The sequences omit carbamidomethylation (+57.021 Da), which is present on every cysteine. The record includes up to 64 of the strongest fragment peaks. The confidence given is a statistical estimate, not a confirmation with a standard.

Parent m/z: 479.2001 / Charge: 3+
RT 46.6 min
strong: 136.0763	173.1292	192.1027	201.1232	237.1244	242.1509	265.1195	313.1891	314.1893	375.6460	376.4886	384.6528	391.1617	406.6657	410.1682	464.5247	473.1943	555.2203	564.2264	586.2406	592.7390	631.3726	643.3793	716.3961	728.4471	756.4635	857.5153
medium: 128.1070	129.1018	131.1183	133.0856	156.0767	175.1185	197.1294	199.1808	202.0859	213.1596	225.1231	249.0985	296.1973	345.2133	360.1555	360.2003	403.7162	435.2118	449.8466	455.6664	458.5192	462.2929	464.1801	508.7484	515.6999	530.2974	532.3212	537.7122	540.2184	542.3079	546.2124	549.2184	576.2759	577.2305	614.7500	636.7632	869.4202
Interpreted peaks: {"y1 +R": 175.1185, "y3 +GQ": 360.2003, "y5 +SE": 576.2759, "y8^2 +D[Cation:Ca]PT": 464.1801, "y9^2 +F": 537.7122, "y10^2 +P": 586.2406, "y10^3": 391.1617, "y11^2 +T": 636.7632, "b2 +YT": 265.1195, "y8-17^2": 455.6664, "y10-18^2": 577.2305, "a2": 237.1244, "prec-18^3": 473.1943, "immonium Y": 136.0763}
Matches:
#1 YTPFDPTSEGQR, carrying a calcium ion in place of two protons (+37.947 Da) at an undetermined site [0.90]
From protein: LOC72520 protein (LOC72520, Q811J2)
Residues: 427-438

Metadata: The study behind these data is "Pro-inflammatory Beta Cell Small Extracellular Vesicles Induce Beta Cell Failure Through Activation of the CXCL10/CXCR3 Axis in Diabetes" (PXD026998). The biological material was derived from Mus musculus. Conditions of this sample: strain: MIN6; material: small extracellular vesicles from beta cells. Proteolysis was carried out with trypsin. Instrument = Orbitrap Fusion Lumos; fragmentation = HCD.